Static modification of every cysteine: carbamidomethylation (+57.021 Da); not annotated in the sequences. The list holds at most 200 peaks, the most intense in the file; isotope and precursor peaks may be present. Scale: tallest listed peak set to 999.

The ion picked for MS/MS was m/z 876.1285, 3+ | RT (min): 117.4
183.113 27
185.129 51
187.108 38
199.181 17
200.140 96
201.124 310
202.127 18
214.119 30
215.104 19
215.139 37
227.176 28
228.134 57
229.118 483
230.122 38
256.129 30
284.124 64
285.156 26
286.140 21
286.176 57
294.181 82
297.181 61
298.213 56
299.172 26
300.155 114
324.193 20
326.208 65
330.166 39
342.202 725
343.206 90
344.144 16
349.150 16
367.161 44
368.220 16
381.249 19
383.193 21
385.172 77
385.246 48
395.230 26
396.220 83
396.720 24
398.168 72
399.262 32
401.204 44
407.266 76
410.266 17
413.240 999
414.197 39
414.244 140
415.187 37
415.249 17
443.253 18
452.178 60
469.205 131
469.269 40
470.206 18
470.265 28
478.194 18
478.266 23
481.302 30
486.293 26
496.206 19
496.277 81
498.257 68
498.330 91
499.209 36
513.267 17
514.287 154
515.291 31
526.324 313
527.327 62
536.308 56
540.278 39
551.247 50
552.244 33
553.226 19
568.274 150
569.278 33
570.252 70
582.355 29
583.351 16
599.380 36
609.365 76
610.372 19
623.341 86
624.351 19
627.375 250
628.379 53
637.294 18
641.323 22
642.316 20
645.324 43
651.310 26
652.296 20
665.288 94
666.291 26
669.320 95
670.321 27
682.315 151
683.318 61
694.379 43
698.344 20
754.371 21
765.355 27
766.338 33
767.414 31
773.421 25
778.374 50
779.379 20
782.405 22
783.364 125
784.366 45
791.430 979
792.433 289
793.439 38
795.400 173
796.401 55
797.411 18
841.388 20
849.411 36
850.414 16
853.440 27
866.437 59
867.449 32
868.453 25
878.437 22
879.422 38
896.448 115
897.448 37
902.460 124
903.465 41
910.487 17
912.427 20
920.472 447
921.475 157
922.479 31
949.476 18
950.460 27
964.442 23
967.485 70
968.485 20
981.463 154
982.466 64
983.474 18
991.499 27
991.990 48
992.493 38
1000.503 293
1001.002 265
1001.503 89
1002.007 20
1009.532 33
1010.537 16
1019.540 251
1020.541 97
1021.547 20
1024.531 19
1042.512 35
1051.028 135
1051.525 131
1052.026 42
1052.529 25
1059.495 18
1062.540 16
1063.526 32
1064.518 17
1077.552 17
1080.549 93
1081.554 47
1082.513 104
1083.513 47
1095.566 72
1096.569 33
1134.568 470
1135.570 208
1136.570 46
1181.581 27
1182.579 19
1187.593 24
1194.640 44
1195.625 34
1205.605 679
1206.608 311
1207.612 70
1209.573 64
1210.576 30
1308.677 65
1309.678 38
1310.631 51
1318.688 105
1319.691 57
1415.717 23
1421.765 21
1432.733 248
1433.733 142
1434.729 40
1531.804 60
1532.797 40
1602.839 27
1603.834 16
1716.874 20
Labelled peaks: 294.181 is y2, 407.266 is y3, 536.308 is y4, 623.341 is y5, 694.379 is y6, 791.430 is y7, 396.220 is y7²⁺, 920.472 is y8, 1019.540 is y9, 1134.568 is y10, 1205.605 is y11, 1318.688 is y12, 1432.733 is y13, 1531.804 is y14, 1602.839 is y15, 1716.874 is y16, 1000.503 is y19²⁺, 1051.028 is y20²⁺, 229.118 is b2, 342.202 is b3, 413.240 is b4, 526.324 is b5, 627.375 is b6, 910.487 is b9, 1024.531 is b10, 1095.566 is b11, 1194.640 is b12, 1308.677 is b13, 1421.765 is b14, 773.421 is y7-H2O, 902.460 is y8-H2O, 1187.593 is y11-H2O, 1415.717 is y13-NH3, 991.499 is y19-H2O²⁺, 991.990 is y19-NH3²⁺, 1042.512 is y20-NH3²⁺, 324.193 is b3-H2O, 395.230 is b4-H2O, 609.365 is b6-H2O, 1077.552 is b11-H2O, 201.124 is a2, 385.246 is a4, 498.330 is a5, 599.380 is a6, 185.129 is internal LA, 187.108 is internal DV-CO, 199.181 is internal LL-CO, 200.140 is internal NI-CO, 214.119 is internal VN, 215.104 is internal DV, 215.139 is internal IT, 227.176 is internal LL, 228.134 is internal NI, 256.129 is internal TPG, 284.124 is internal PGE, 285.156 is internal NAV, 286.140 is internal ADV, 286.176 is internal AIT, 298.213 is internal LLA, 299.172 is internal NIA, 300.155 is internal IAD, 330.166 is internal SEL, 344.144 is internal DVE, 385.172 is internal TPGE, 398.168 is internal PGEN, 399.262 is internal LAIT, 401.204 is internal ASEL, 414.197 is internal ENAV, 469.205 is internal PGENA, 498.257 is internal PASEL, 568.274 is internal PGENAV, 645.324 is internal PASELF, 202.127 is a2 M+1, 230.122 is b2 M+1, 343.206 is b3 M+1, 396.720 is y7²⁺ M+1, 414.244 is b4 M+1, 415.249 is b4 M+2, 470.206 is internal PGENA M+1, 527.327 is b5 M+1, 569.278 is internal PGENAV M+1, 610.372 is b6-H2O M+1, 628.379 is b6 M+1, 792.433 is y7 M+1, 793.439 is y7 M+2, 903.465 is y8-H2O M+1, 921.475 is y8 M+1, 922.479 is y8 M+2, 992.493 is y19-NH3²⁺ M+1, 1001.002 is y19²⁺ M+1, 1001.503 is y19²⁺ M+2, 1002.007 is y19²⁺ M+3, 1020.541 is y9 M+1, 1021.547 is y9 M+2, 1051.525 is y20²⁺ M+1, 1052.026 is y20²⁺ M+2, 1052.529 is y20²⁺ M+3, 1096.569 is b11 M+1, 1135.570 is y10 M+1, 1136.570 is y10 M+2, 1206.608 is y11 M+1, 1207.612 is y11 M+2, 1309.678 is b13 M+1, 1319.691 is y12 M+1, 1433.733 is y13 M+1, 1434.729 is y13 M+2, 1532.797 is y14 M+1, 1603.834 is y15 M+1
Match: DLLAITPGENAVNIADVEPASELFK 99%
PTMs: none; Theoretical neutral mass: 2625.3538 Da; Precursor error: +3.8 ppm; Cleavages seen: 20 of 24; Source protein: Glutamate synthase [NADPH] large chain (gltB, P09831); Taxon: Escherichia coli; Observed mass: 2625.364 Da

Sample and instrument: Sample from Escherichia coli. Sample conditions: strain: K-12; material: cell pellet; medium: M9 minimal medium with glucose. Proteins were subjected to digestion with trypsin. Mass spectrometer: Q Exactive Plus. Fragmentation method: HCD.